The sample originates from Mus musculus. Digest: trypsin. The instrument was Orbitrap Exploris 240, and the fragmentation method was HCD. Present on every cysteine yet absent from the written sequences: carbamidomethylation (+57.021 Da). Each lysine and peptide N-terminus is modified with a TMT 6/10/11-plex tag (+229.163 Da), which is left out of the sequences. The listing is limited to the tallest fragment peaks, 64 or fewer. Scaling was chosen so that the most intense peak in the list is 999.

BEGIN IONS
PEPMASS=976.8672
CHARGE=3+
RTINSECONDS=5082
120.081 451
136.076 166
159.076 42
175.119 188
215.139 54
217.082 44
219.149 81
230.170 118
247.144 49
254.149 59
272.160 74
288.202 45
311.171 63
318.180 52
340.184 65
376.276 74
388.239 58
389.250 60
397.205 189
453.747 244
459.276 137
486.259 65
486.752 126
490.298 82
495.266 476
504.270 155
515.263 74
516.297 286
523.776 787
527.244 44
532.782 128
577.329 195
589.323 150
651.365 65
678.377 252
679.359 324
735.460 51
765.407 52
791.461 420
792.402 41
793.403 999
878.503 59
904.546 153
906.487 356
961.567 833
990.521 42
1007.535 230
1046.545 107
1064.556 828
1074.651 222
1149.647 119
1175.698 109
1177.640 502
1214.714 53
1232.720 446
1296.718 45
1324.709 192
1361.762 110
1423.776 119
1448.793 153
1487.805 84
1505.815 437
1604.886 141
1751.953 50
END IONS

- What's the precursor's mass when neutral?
  2927.580 Da, the result of (m/z minus 1.00728) times 3.

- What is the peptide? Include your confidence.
  SAAGYNLTGLFVGSEGTLGIITSTTLR [99%]

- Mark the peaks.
  793.403 -> b6; 961.567 -> y9; 1064.556 -> b9; 1177.640 -> b10; 120.081 -> imm. F; 1232.720 -> y12; 1505.815 -> y15; 791.461 -> y7; 906.487 -> b7; 679.359 -> b5; 516.297 -> b4; 678.377 -> y6; 1007.535 -> b8; 1074.651 -> y10; 577.329 -> y5; 1324.709 -> b11; 175.119 -> y1; 136.076 -> imm. Y; 1448.793 -> y14; 904.546 -> y8; 1604.886 -> y16; 459.276 -> b3; 1149.647 -> a10; 1423.776 -> b12; 230.170 -> whole tag; 1361.762 -> y13; 1175.698 -> y11; 1046.545 -> b9-H2O; 1487.805 -> y15-H2O; 490.298 -> y4; 219.149 -> int FV-CO; 272.160 -> int LTG; 651.365 -> a5; 389.250 -> y3; 254.149 -> int LTG-H2O; 388.239 -> b2; 215.139 -> int LT; 1214.714 -> y12-H2O; 765.407 -> a6; 318.180 -> int GLF; 1751.953 -> y17; 247.144 -> int FV; 288.202 -> y2; 1296.718 -> a11; 217.082 -> int SE; 159.076 -> int TG

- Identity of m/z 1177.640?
  m/z 1177.640 is identified as b10, representing the first 10 residues (SAAGYNLTGL), charge 1+.

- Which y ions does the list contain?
  y1, y2, y3, y4, y5, y6, y7, y8, y9, y10, y11, y12, y13, y14, y15, y16 and y17.